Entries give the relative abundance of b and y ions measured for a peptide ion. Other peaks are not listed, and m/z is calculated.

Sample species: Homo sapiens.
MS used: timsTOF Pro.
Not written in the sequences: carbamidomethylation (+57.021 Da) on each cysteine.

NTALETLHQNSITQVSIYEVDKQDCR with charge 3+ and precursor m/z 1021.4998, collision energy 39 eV
[216.0979:0.509] b2
[287.1350:0.412] b3
[335.1496:0.509] y2
[353.6687:1.000] y5++
[400.2191:0.438] b4
[411.1822:0.088] y6++
[578.2351:0.219] y4
[606.7693:0.404] y9++
[630.3093:0.184] b6
[663.3113:0.088] y10++
[706.3301:0.193] y5
[743.3934:0.316] b7
[776.3917:0.474] b14++
[821.3571:0.088] y6
[825.9259:0.649] b15++
[870.9147:0.719] y14++
[920.4254:0.088] y7
[1007.5156:0.105] b18++
[1008.5109:0.088] b9
[1027.9943:0.623] y17++
[1049.4680:0.184] y8
[1072.0370:0.377] b19++
[1092.0236:0.368] y18++
[1122.5538:0.272] b10
[1160.5530:0.316] y19++
[1267.6188:0.237] y21++
[1322.6699:0.324] b12
[1364.6748:0.386] b24++
[1412.6475:0.088] y11

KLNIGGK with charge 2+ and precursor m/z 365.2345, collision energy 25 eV
[204.1343:0.356] y2
[242.1863:1.000] b2
[261.1557:0.731] y3
[374.2398:0.606] y4
[469.3133:0.433] b4
[488.2827:0.808] y5
[526.3348:0.317] b5
[583.3562:0.106] b6
[601.3668:0.808] y6

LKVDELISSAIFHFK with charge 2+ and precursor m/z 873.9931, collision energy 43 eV
[341.2547:0.786] b3
[431.2401:0.690] y3
[456.2816:1.000] b4
[578.3085:0.262] y4
[585.3243:0.167] b5
[698.4083:0.250] b6
[811.4924:0.131] b7
[849.4617:0.310] y7
[898.5244:0.369] b8
[936.4938:0.857] y8
[1049.5779:0.250] y9
[1056.5935:0.143] b10
[1291.7045:0.655] y11

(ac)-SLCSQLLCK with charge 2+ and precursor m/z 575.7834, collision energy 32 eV
[307.1435:1.000] y2
[420.2275:0.506] y3
[533.3116:0.165] y4
[618.2552:0.718] b5
[731.3392:0.482] b6
[844.4233:0.624] b7
[1004.4540:0.388] b8
[1021.5169:0.565] y8

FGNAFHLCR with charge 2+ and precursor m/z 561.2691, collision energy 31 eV
[319.1401:0.292] b3
[335.1496:0.492] y2
[390.1772:0.467] b4
[448.2337:0.083] y3
[537.2456:0.200] b5
[585.2926:1.000] y4
[674.3045:0.392] b6
[732.3610:0.683] y5
[787.3886:0.200] b7
[803.3981:0.083] y6
[917.4410:0.217] y7
[947.4193:0.092] b8
[974.4625:0.192] y8

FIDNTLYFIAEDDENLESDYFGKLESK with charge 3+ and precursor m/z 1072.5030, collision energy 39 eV
[261.1598:0.490] b2
[376.1867:0.448] b3
[486.2635:0.301] y8++
[490.2296:0.070] b4
[591.2773:1.000] b5
[651.8143:0.245] y11++
[661.3879:0.343] y6
[704.3614:0.650] b6
[708.3563:0.350] y12++
[765.3777:0.420] y13++
[829.8990:0.084] y14++
[867.4247:0.301] b7
[944.9260:0.077] y16++
[971.5197:0.461] y8
[1009.4473:0.175] y17++
[1014.4931:0.070] b8
[1044.9658:0.545] y18++
[1086.5466:0.224] y9
[1101.5078:0.560] y19++
[1127.5771:0.077] b9
[1173.5786:0.448] y10
[1175.0421:0.455] y20++
[1256.5737:0.182] y21++
[1302.6212:0.154] y11
[1313.1157:0.385] y22++
[1363.6396:0.070] y23++
[1420.6611:0.245] y24++
[1478.1746:0.168] y25++

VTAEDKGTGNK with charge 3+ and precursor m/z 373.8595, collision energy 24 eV
[318.1772:1.000] y3
[360.1878:0.818] y7++
[419.2249:0.966] y4
[430.2114:0.557] b9++
[460.2276:0.727] y9++
[476.2463:0.523] y5
[510.7515:0.557] y10++
[516.2300:0.455] b5
[604.3413:0.443] y6
[701.3464:0.420] b7
[719.3682:0.125] y7
[848.4108:0.750] y8
[919.4479:0.261] y9